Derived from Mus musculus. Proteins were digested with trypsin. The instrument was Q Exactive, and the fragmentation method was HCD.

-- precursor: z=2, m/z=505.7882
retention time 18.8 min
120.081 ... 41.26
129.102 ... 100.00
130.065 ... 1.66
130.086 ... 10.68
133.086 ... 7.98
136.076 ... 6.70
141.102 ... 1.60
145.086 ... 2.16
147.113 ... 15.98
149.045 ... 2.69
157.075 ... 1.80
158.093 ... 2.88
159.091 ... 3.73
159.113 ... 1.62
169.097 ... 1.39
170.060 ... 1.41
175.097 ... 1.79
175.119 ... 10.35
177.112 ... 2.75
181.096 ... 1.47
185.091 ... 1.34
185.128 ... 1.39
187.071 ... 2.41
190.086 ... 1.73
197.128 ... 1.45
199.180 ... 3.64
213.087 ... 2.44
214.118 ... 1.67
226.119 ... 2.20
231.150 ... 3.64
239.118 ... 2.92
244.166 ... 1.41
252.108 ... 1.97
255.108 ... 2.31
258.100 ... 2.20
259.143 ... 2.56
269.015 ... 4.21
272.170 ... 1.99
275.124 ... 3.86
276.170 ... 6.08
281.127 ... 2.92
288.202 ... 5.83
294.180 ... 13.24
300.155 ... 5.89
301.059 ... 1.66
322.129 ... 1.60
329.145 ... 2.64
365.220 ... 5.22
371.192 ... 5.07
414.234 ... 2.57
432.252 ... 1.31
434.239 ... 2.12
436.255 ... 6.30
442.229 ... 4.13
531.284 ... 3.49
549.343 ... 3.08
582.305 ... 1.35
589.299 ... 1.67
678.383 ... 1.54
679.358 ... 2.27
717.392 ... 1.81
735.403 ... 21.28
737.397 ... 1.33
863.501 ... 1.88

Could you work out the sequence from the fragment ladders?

A precursor at m/z 505.7882 with charge 2+ means a neutral mass of 1009.562 Da.

Starting from water plus a proton (19.018), the y series reads from the C-terminus:
y1 147.113: +128.095 = K
y2 294.180: +147.067 = F
y3 365.220: +71.040 = A
y4 436.255: +71.035 = A
y5 549.343: +113.088 = L/I
y6 678.383: +129.040 = E
y7 735.403: +57.020 = G
y8 863.501: +128.098 = K
Taking the last y ion from MH+ leaves 147.07 = F

Here is the b series, read from the N-terminus and starting from a proton (1.007):
b2 276.170: +275.163 = a gap consistent with F + K
b 717.392: +441.222 = unidentified residues
From the final b ion to the whole peptide (MH+ minus water): 275.17 = a gap consistent with F + K

Record: peptide FKGEIAAFK, matched; mass 1009.560 Da, calculated. The masses do not tell L from I, so that choice is not read from the ladders.

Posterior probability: 99%
Ion assignments: [(120.081, "Imm-F"), (129.102, "y1-H2O"), (130.086, "y1-NH3"), (147.113, "y1"), (259.143, "b2-NH3"), (276.170, "b2"), (294.180, "y2"), (300.155, "int. GEI"), (365.220, "y3"), (371.192, "int. GEIA"), (432.252, "y8^2"), (436.255, "y4"), (549.343, "y5"), (678.383, "y6"), (717.392, "b7"), (735.403, "y7"), (863.501, "y8")]